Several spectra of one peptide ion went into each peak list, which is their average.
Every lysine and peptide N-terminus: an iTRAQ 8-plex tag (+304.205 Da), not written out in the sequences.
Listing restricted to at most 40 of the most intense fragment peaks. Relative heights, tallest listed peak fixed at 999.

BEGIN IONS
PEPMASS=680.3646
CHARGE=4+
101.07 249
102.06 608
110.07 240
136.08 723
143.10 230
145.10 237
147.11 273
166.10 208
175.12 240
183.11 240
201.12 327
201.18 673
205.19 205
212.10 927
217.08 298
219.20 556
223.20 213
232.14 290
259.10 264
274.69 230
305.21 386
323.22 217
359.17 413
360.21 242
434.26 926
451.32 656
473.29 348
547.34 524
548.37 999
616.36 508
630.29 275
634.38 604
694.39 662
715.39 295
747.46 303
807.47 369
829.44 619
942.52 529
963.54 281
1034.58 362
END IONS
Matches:
1. EISLSEAPNFAEAIINNQIQGR (prob. 0.99)
Theoretical neutral mass: 2717.4291 Da
Explained intensity: 48%
Cleavages seen: 13 of 21
Source protein: Probable acrylyl-CoA reductase AcuI (acuI, P26646)
Residues: 297-318
Taxon: Escherichia coli
Annotated peaks: {"immonium Q": 101.07, "immonium E": 102.06, "y1": 175.12, "y2": 232.14, "tag ion": 305.21, "int. PNF": 359.17, "y3": 360.21, "b1": 434.26, "y4": 473.29, "b2": 547.34, "b3-H2O": 616.36, "int. PNFAEA": 630.29, "b3": 634.38, "y6": 715.39, "b4": 747.46, "y7": 829.44, "y8": 942.52, "b6": 963.54, "b7": 1034.58}

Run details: The sample was taken from Escherichia coli. Method used for fragmentation: HCD.